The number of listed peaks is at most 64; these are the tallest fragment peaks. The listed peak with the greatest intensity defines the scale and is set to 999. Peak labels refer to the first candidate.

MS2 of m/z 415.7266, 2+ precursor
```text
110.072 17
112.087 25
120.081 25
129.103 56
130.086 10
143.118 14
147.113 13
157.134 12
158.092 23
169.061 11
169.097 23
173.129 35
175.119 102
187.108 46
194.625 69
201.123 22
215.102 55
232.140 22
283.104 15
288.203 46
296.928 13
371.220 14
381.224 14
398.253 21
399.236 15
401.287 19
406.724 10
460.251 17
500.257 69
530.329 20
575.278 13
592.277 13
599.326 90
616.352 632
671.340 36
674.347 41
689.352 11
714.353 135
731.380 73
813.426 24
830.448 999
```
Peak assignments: [(112.087, "R-NH3 immonium"), (158.092, "y1-NH3+"), (175.119, "y1+"), (187.108, "a2+"), (215.102, "b2+"), (232.140, "y2+"), (406.724, "p-H2O++"), (500.257, "y4-NH3+"), (616.352, "y5+"), (714.353, "y6-NH3+"), (731.380, "y6+"), (830.448, "p+")]
Interpretation: VDVERGR (0.98)
Calculated mass: 829.4406 Da
Intensity explained: 75%
Bonds covered: 4 of 6
Neutral mass: 829.439 Da
Order not fixed by the main ion series: V3-R5

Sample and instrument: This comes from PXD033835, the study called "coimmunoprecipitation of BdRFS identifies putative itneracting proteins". The material is from Brachypodium distachyon. Digestion was done with trypsin. Which instrument? Q Exactive HF. Fragment m/z values are singly charged equivalents where a charge could be assigned, and as recorded otherwise.